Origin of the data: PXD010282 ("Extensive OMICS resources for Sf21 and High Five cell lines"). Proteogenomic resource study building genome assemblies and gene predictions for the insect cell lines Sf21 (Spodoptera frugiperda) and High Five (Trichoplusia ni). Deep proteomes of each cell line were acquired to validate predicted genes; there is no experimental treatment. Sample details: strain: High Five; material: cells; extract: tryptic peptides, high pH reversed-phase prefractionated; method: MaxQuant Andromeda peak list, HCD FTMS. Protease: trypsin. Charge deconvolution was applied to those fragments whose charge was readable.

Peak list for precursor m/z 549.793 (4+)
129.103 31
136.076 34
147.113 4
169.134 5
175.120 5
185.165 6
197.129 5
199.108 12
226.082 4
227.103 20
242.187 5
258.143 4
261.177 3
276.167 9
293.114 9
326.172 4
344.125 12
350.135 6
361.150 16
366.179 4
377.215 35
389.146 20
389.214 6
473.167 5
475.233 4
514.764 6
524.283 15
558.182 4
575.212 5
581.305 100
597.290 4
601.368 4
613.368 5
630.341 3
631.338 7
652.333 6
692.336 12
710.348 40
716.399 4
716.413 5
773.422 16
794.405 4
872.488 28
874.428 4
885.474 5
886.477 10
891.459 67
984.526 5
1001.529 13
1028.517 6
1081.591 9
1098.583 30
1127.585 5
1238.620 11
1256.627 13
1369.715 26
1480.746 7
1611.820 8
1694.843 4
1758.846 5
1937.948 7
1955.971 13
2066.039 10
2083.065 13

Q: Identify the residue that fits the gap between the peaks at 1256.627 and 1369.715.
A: Taking the difference yields 113.088, in agreement with leucine or isoleucine (L/I), residue mass 113.084.

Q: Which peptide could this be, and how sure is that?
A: IKPVM[Oxidation]NQIEVHPYLNQEK
How sure: 0.99
Not ruled out: none close

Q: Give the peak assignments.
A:
y1-H2O 129.103
immonium Y 136.076
y1 147.113
b2 242.187
y2-H2O 258.143
EVH internal 366.179
y8^2 514.764
y5 631.338
y16^3 652.333
y6 794.405
y7-NH3 874.428
y7 891.459
y8 1028.517
p^2 1098.583
y9 1127.585
y10-H2O 1238.620
y10 1256.627
y11 1369.715
y12-NH3 1480.746
y13 1611.820
y14-CH4SO 1694.843
y14 1758.846
y16-NH3 1937.948
y17-NH3 2066.039
y17 2083.065